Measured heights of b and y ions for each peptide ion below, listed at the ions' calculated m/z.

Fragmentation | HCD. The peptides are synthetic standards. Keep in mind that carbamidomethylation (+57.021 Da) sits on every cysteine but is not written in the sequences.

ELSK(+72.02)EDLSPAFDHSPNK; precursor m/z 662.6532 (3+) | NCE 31
```
147.113 / 639 = y1
243.134 / 164 = b2
261.156 / 101 = y2
291.653 / 136 = y5(2+)
330.166 / 375 = b3
349.167 / 109 = y6(2+)
358.208 / 204 = y3
444.221 / 104 = b7(2+)
445.241 / 148 = y4
458.220 / 137 = y8(2+)
487.737 / 85 = b8(2+)
506.746 / 665 = y9(2+)
530.282 / 51 = b4
550.262 / 413 = y10(2+)
582.299 / 274 = y5
606.804 / 175 = y11(2+)
645.317 / 579 = b11(2+)
664.318 / 256 = y12(2+)
697.326 / 324 = y6
702.830 / 16 = b12(2+)
728.839 / 543 = y13(2+)
771.360 / 38 = b13(2+)
828.897 / 48 = y14(2+)
844.395 / 198 = y7
863.402 / 29 = b15(2+)
872.413 / 103 = y15(2+)
887.436 / 42 = b7
915.432 / 125 = y8
928.955 / 21 = y16(2+)
1012.485 / 999 = y9
1099.517 / 349 = y10
1212.601 / 23 = y11
1327.628 / 66 = y12
1456.670 / 35 = y13
```

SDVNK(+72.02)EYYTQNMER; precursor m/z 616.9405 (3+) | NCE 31
```
175.119 / 999 = y1
203.066 / 371 = b2
275.126 / 35 = y4(2+)
302.135 / 274 = b3
304.162 / 344 = y2
308.650 / 54 = b5(2+)
339.155 / 61 = y5(2+)
373.172 / 47 = b6(2+)
416.178 / 179 = b4
435.202 / 334 = y3
471.211 / 138 = y7(2+)
536.235 / 105 = b8(2+)
549.245 / 559 = y4
586.759 / 47 = b9(2+)
677.304 / 497 = y5
717.322 / 120 = y10(2+)
745.336 / 341 = b6
774.343 / 110 = y11(2+)
778.351 / 992 = y6
823.878 / 87 = y12(2+)
881.391 / 68 = y13(2+)
908.400 / 127 = b7
941.415 / 436 = y7
1071.463 / 65 = b8
1104.478 / 149 = y8
1547.679 / 29 = y11
```

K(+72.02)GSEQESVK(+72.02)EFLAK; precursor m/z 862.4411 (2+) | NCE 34
```
147.113 / 618 = y1
218.150 / 560 = y2
258.145 / 999 = b2
331.234 / 364 = y3
345.177 / 964 = b3
474.219 / 256 = b4
478.302 / 602 = y4
602.278 / 144 = b5
607.345 / 526 = y5
807.461 / 839 = y6
906.529 / 220 = y7
917.421 / 175 = b8
993.562 / 889 = y8
1122.604 / 598 = y9
1250.663 / 292 = y10
1379.705 / 226 = y11
1466.737 / 298 = y12
1523.759 / 211 = y13
```

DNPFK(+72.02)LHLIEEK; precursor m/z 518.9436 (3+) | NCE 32
```
147.113 / 456 = y1
230.077 / 639 = b2
276.155 / 319 = y2
316.187 / 31 = y5(2+)
327.130 / 29 = b3
384.716 / 95 = y6(2+)
394.203 / 12 = b6(2+)
405.198 / 272 = y3
441.258 / 110 = y7(2+)
518.282 / 196 = y4
541.316 / 294 = y8(2+)
614.850 / 496 = y9(2+)
631.366 / 231 = y5
640.338 / 37 = b10(2+)
663.377 / 999 = y10(2+)
674.314 / 3 = b5
768.425 / 247 = y6
881.509 / 267 = y7
1081.625 / 199 = y8
1228.694 / 83 = y9
1279.668 / 1 = b10
```

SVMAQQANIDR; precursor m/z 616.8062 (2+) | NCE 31
```
175.119 / 838 = y1
187.108 / 999 = b2
290.146 / 214 = y2
318.148 / 422 = b3
389.185 / 163 = b4
403.230 / 137 = y3
422.717 / 62 = y7(2+)
458.236 / 52 = y8(2+)
517.273 / 312 = y4
523.756 / 63 = y9(2+)
588.310 / 613 = y5
645.302 / 15 = b6
716.369 / 787 = y6
830.383 / 7 = b8
844.427 / 712 = y7
915.464 / 891 = y8
943.467 / 6 = b9
1046.505 / 638 = y9
```

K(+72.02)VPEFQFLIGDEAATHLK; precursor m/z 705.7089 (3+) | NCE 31
```
147.113 / 170 = y1
260.197 / 178 = y2
300.192 / 515 = b2
337.181 / 10 = b5(2+)
385.214 / 82 = y7(2+)
397.256 / 149 = y3
401.211 / 87 = b6(2+)
442.727 / 17 = y8(2+)
471.238 / 34 = y9(2+)
498.303 / 168 = y4
526.287 / 117 = b4
531.287 / 54 = b8(2+)
569.341 / 93 = y5
584.322 / 17 = y11(2+)
640.378 / 170 = y6
673.356 / 54 = b5
721.886 / 26 = y13(2+)
769.420 / 135 = y7
795.420 / 7 = y14(2+)
801.414 / 213 = b6
809.412 / 281 = b14(2+)
884.447 / 91 = y8
908.467 / 345 = y16(2+)
941.469 / 999 = y9
948.483 / 149 = b7
1054.553 / 357 = y10
1061.567 / 35 = b8
1167.637 / 123 = y11
1231.672 / 14 = b10
1314.705 / 67 = y12
1442.764 / 75 = y13
1589.832 / 25 = y14
```

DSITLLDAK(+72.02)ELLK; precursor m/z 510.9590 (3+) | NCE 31
```
147.113 / 162 = y1
187.144 / 1 = y3(2+)
251.665 / 1 = y4(2+)
260.197 / 150 = y2
316.150 / 24 = b3
351.723 / 7 = y5(2+)
373.281 / 114 = y3
417.198 / 3 = b4
444.755 / 9 = y7(2+)
501.298 / 1 = y8(2+)
502.324 / 86 = y4
515.277 / 2 = b9(2+)
530.282 / 22 = b5
636.340 / 1 = b11(2+)
643.366 / 10 = b6
702.440 / 312 = y5
773.477 / 1 = y6
888.504 / 999 = y7
```